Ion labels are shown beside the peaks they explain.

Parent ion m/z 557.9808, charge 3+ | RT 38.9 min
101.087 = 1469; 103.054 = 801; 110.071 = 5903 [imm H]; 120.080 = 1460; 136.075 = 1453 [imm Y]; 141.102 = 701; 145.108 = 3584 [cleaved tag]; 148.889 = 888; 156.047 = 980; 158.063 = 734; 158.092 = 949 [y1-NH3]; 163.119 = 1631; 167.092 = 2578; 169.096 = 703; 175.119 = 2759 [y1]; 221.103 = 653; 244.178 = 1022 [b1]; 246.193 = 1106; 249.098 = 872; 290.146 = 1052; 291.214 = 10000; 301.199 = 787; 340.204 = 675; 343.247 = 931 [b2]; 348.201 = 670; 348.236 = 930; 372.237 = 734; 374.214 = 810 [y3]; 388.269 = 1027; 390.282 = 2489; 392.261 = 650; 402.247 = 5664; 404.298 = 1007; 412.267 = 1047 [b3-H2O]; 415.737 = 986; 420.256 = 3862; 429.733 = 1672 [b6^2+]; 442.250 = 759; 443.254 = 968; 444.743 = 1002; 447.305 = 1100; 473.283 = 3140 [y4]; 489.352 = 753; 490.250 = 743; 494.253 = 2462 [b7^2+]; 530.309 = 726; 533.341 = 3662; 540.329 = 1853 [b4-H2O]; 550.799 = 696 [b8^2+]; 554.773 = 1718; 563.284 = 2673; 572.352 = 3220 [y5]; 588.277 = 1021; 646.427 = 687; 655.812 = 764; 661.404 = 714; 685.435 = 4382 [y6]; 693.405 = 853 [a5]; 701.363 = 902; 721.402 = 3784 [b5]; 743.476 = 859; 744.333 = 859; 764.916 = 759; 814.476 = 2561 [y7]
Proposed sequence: (itraq4)-VVSQYHELVVQAR
Certainty: 0.99
Molecular formula: C72[13C]3H122N21[15N]O21; Monoisotopic mass: 1670.9226 Da; Precursor error: -1.2 ppm; Matched intensity: 40%; Cleavages seen: 9 of 12; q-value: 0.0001; Measured neutral mass: 1670.921 Da

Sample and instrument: Sample source (organism): Homo sapiens. Experimental condition: material: brain vessel tissue; groups in itraq mix: control and three intracranial aneurysm subgroups (pooled). Proteolytic enzyme: trypsin. Precursors were fragmented using HCD; instrument: LTQ Orbitrap.